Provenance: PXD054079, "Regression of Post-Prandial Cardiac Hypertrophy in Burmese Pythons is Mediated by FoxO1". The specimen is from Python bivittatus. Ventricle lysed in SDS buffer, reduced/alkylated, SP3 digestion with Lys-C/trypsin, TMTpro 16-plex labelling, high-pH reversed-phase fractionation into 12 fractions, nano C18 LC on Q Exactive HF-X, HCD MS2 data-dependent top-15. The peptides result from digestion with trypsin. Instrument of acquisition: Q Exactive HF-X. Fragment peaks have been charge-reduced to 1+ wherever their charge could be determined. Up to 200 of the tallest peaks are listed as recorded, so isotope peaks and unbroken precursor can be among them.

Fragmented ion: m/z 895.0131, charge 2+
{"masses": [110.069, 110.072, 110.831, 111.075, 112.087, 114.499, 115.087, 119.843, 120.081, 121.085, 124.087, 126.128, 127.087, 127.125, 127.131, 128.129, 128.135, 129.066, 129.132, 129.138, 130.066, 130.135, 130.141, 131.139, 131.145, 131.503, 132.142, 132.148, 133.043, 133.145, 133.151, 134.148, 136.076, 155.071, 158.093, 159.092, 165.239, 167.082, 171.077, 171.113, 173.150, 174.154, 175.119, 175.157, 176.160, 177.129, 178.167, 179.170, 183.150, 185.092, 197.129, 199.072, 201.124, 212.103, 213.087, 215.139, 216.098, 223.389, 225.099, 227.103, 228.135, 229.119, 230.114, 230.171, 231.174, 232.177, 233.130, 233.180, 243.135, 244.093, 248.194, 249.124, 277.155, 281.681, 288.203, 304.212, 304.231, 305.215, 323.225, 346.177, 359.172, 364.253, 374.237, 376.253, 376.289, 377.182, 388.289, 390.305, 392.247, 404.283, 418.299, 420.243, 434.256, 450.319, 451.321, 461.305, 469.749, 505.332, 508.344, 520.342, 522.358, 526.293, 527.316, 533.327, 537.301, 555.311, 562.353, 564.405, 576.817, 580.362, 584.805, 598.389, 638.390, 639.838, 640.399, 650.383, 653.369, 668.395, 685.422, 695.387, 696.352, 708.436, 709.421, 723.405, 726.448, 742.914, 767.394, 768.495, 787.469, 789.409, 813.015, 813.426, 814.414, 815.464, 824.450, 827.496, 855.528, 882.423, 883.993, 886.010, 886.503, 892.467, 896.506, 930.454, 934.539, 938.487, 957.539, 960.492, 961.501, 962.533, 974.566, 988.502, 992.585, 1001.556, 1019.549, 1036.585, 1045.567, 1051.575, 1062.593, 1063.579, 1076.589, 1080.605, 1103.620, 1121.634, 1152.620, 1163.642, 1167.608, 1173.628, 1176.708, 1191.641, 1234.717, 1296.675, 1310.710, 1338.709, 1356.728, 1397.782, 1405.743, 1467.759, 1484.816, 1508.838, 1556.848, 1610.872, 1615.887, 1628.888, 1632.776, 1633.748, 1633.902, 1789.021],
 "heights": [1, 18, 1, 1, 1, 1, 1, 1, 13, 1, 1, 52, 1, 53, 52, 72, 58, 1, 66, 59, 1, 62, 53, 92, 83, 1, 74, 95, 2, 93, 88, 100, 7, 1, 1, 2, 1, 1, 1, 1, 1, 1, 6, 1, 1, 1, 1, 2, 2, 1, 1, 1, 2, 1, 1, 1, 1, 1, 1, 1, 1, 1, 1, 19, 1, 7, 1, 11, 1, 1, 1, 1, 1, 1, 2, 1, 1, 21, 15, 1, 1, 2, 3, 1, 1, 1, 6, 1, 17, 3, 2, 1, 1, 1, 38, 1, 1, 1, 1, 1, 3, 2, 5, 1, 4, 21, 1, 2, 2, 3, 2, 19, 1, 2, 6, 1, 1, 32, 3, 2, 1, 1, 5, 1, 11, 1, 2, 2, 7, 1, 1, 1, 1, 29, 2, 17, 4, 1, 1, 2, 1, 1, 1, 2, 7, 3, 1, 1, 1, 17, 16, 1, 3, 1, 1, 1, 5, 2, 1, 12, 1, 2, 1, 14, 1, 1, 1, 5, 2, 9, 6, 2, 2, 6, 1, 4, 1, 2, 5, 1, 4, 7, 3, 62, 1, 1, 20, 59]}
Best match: (tmtpro)-SYLFFTQFK(tmtpro), 99%
Modifications: a TMTpro tag on the N-terminus and a TMTpro tag on K9
Calculated mass: 1788.0107 Da
Error: +0.5 ppm
Source protein: Myeloid-derived growth factor isoform X1 (MYDGF, A0A9F5J0U3)
Residues: 139-147
Precursor neutral mass: 1788.012 Da
Fragment assignments: y1 451.32, y2 598.39, y3 726.45, y4 827.50, y5 974.57, y6 1121.63, y7 1234.72, y8 1397.78, b1 392.25, b2 555.31, b3 668.40, b4 815.46, b5 962.53, b6 1063.58, b7 1191.64, b8 1338.71, y3-H2O 708.44, y3-NH3 709.42, y5-NH3 957.54, y6-H2O 1103.62, b2-H2O 537.30, b3-H2O 650.38, b6-H2O 1045.57, b7-H2O 1173.63, a1 364.25, a2 527.32, a3 640.40, a4 787.47, a5 934.54, a7 1163.64, a8 1310.71, precursor-H2O++ 886.01, precursor 1789.02, internal TQ-H2O 212.10, internal TQ 230.11, internal FT 249.12, internal YL 277.16, internal FTQ-H2O 359.17, internal FTQ 377.18, immonium F 120.08, immonium Y 136.08, intact tag 305.22, tag reporter 126.13, tag reporter 127.13, tag reporter 127.13, tag reporter 128.13, tag reporter 128.14, tag reporter 129.13, tag reporter 129.14, tag reporter 130.14, tag reporter 130.14, tag reporter 131.14, tag reporter 131.15, tag reporter 132.14, tag reporter 132.15, tag reporter 133.15, tag reporter 133.15, tag reporter 134.15, immonium F iso1 121.09, precursor-H2O++ iso1 886.50